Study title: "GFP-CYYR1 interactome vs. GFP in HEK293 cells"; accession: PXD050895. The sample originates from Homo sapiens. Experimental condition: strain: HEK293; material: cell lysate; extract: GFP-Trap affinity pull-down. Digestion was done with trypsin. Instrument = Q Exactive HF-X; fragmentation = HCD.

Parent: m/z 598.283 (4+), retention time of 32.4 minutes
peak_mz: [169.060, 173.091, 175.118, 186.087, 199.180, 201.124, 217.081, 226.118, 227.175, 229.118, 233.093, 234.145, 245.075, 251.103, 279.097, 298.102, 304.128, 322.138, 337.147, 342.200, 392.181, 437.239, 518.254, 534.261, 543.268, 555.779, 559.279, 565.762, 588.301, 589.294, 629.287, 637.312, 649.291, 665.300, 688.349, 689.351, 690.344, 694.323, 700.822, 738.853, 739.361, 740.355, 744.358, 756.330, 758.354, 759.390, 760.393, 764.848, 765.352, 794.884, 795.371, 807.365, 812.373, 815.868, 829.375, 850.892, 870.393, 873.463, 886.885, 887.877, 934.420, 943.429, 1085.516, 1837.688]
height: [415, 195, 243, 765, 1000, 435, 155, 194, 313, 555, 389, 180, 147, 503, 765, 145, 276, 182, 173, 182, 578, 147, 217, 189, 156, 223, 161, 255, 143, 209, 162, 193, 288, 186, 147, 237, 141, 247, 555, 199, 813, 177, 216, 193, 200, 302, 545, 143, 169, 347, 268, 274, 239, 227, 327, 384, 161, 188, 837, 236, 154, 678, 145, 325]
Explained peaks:
| m/z | ion |
|---|---|
| 886.885 | y16++ |
| 279.097 | b2 |
| 943.429 | y17++ |
| 392.181 | b3 |
| 700.822 | y13++ |
| 251.103 | a2 |
| 829.375 | y15++ |
| 795.371 | b14-H2O++ |
| 756.330 | y14-NH3++ |
| 534.261 | y10-H2O++ |
| 665.300 | y12++ |
| 342.200 | internal DLI |
| 234.145 | y2 |
| 765.352 | y7-H2O |
| 629.287 | y17+++ |
| 559.279 | y5 |
| 870.393 | y8 |
| 543.268 | y10++ |
| 934.420 | y17-H2O++ |
| 1085.516 | y10 |
| 764.848 | y14++ |
First choice: YDLILDEQAEDSKSSHSHTSK (99%)
Modifications: none | Chemical formula: C100H156N28O40 | Intensity explained: 35% | Protein: Peptidyl-prolyl cis-trans isomerase-like 4 (PPIL4, Q8WUA2) | Location: 363-383 | Protein's organism: Homo sapiens | Precursor neutral mass: 2389.103 Da